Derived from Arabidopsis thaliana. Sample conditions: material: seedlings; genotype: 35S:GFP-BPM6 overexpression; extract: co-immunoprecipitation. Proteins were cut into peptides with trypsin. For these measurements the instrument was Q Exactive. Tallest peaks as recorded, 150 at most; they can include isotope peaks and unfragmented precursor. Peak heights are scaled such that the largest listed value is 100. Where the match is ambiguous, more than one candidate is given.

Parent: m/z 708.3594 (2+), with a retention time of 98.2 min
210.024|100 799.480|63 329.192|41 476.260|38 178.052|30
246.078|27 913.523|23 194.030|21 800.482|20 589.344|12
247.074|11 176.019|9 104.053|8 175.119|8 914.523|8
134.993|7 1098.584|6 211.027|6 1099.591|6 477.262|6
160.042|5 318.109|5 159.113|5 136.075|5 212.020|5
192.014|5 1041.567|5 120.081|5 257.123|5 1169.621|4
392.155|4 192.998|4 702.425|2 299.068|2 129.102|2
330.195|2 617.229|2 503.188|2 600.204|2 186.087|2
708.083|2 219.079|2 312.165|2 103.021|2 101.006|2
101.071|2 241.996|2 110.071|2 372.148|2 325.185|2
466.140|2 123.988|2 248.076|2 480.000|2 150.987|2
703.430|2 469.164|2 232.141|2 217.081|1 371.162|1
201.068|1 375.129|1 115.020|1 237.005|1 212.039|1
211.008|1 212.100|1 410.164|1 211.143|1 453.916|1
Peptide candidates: {"MDAGQNPLLFPGR": "99%"}
Calculated mass: 1414.7027 Da; Precursor mass error: +1.1 ppm; Bond coverage: 11 of 12; Precursor neutral mass: 1414.704 Da
Peak assignments:
m/z 101.07: immonium Q
m/z 104.05: immonium M
m/z 120.08: immonium F
m/z 175.12: y_1
m/z 186.09: internal GQ
m/z 211.14: internal PL
m/z 212.10: internal NP
m/z 219.08: a_2
m/z 232.14: y_2
m/z 247.07: b_2
m/z 248.08: b_2+i
m/z 257.12: internal AGQ
m/z 312.17: y_3-NH3
m/z 318.11: b_3
m/z 325.19: internal NPL
m/z 329.19: y_3
m/z 330.20: y_3+i
m/z 371.16: internal AGQN
m/z 372.15: internal DAGQ
m/z 375.13: b_4
m/z 476.26: y_4
m/z 477.26: y_4+i
m/z 503.19: b_5
m/z 589.34: y_5
m/z 600.20: b_6-NH3
m/z 617.23: b_6
m/z 702.43: y_6
m/z 703.43: y_6+i
m/z 799.48: y_7
m/z 800.48: y_7+i
m/z 913.52: y_8
m/z 914.52: y_8+i
m/z 1041.57: y_9
m/z 1098.58: y_10
m/z 1099.59: y_10+i
m/z 1169.62: y_11